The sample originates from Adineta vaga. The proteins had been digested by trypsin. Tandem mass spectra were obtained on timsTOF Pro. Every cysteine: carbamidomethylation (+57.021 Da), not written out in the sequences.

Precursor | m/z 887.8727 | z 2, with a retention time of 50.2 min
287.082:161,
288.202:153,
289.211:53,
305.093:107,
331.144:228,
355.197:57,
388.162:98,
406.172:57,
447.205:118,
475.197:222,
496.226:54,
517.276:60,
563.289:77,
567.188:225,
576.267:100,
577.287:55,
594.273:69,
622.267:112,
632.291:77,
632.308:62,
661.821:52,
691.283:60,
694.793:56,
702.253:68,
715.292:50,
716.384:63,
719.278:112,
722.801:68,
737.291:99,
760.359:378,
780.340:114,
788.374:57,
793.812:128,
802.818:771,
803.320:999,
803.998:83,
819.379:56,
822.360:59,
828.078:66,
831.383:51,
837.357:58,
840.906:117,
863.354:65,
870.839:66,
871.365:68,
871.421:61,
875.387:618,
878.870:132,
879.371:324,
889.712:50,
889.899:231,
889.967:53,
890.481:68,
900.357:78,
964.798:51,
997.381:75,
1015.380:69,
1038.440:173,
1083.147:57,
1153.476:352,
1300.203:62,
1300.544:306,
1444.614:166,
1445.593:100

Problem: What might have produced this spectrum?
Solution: GLCGSFDYDQDNDLR
Posterior probability: 0.99

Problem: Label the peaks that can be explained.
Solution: 287.082: int. CGS-H2O; 288.202: y2; 305.093: int. CGS; 331.144: b3; 388.162: b4; 447.205: a5; 475.197: b5; 517.276: y4; 594.273: a6; 622.267: b6; 632.308: y5; 719.278: b7-H2O; 722.801: y12++; 737.291: b7; 760.359: y6; 793.812: y13-H2O++; 802.818: y13++; 803.320: y13++ isotope; 875.387: y7; 878.870: prec-H2O++; 900.357: b8; 997.381: b9-H2O; 1015.380: b9; 1038.440: y8; 1153.476: y9; 1300.544: y10; 1444.614: y12

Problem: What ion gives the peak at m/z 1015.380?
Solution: m/z 1015.380 is assigned as b9, that is, the first 9 residues (GLCGSFDYD), charge 1+.

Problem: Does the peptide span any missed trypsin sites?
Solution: Zero.

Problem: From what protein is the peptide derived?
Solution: VWFD domain-containing protein (EDS130_LOCUS17112, A0A814JWP0, Adineta ricciae), residues 271 to 285 (not unique: other genes encoding it, 2).